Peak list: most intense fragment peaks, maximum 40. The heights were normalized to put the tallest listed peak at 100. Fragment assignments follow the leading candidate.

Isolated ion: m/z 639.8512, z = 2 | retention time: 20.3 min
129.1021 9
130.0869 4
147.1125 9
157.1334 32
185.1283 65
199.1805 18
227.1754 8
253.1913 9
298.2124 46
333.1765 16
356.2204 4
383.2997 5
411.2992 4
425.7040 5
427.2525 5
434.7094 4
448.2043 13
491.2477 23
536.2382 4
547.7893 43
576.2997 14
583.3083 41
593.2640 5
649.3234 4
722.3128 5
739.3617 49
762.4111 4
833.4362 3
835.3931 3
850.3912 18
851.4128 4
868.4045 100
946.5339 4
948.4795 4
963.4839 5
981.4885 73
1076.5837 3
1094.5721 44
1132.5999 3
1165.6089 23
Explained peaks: [(868.4045, "y7"), (981.4885, "y8"), (185.1283, "b2"), (739.3617, "y6"), (298.2124, "b3"), (1094.5721, "y9"), (547.7893, "y9^2"), (583.3083, "y10^2"), (157.1334, "a2"), (1165.6089, "y10"), (491.2477, "y8^2"), (850.3912, "y7-H2O"), (199.1805, "int LI-CO"), (333.1765, "y3"), (576.2997, "y5"), (448.2043, "y4"), (147.1125, "y1"), (129.1021, "y1-H2O"), (227.1754, "int LI"), (427.2525, "int ALIE"), (963.4839, "y8-H2O"), (383.2997, "a4"), (425.7040, "y7-H2O^2"), (356.2204, "int LIE"), (130.0869, "y1-NH3"), (434.7094, "y7^2"), (536.2382, "int EYKD"), (411.2992, "b4")]
Candidates:
* IALIEYKDGEK | 0.99
Modifications: none
Explained intensity: 93%
Protein's organism: Akkermansia muciniphila
Measured neutral mass: 1277.688 Da
Stretches of unproven order: G9-E10

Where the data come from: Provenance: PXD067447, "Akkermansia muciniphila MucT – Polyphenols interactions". Sample organism: Akkermansia muciniphila ATCC BAA-835. Experimental condition: strain: MucT (ATCC BAA-835); material: cells; medium: basal medium; treatment: vehicle control; time: 12 h. Protein digestion was performed with trypsin. Spectra were recorded on Orbitrap Exploris 480 using HCD fragmentation.